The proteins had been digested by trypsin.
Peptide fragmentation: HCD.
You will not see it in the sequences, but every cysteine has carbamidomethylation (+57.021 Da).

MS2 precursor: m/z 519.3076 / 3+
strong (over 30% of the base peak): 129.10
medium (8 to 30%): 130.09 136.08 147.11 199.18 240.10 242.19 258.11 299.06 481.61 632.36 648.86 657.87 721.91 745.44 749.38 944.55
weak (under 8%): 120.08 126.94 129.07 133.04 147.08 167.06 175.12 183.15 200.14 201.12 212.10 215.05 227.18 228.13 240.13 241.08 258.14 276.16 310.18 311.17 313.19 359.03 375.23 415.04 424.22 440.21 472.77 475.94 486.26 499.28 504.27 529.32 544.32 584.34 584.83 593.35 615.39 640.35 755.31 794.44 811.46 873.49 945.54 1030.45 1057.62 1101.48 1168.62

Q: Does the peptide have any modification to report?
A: Modifications to report: none.

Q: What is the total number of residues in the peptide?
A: Its length is 13 residues.

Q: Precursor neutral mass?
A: First m/z − 1.00728, then × 3: 1554.901 Da.

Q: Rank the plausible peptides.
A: LKEQIAQLKEVEK (99%)

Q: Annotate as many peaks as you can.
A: 129.10 -> y1-H2O | 657.87 -> y11 2+ | 147.11 -> y1 | 648.86 -> y11-H2O 2+ | 721.91 -> y12 2+ | 944.55 -> y8 | 632.36 -> y5 | 130.09 -> y1-NH3 | 242.19 -> b2 | 745.44 -> y6 | 258.11 -> EQ internal | 481.61 -> y12 3+ | 240.10 -> EQ-H2O internal | 584.83 -> y10-NH3 2+ | 873.49 -> y7 | 529.32 -> y9 2+ | 1057.62 -> y9 | 504.27 -> y4 | 811.46 -> b7 | 258.14 -> y2-H2O | 375.23 -> y3 | 472.77 -> y8 2+ | 276.16 -> y2 | 584.34 -> y10-H2O 2+ | 486.26 -> y4-H2O | 499.28 -> b4 | 313.19 -> QIA internal | 593.35 -> y10 2+ | 794.44 -> b7-NH3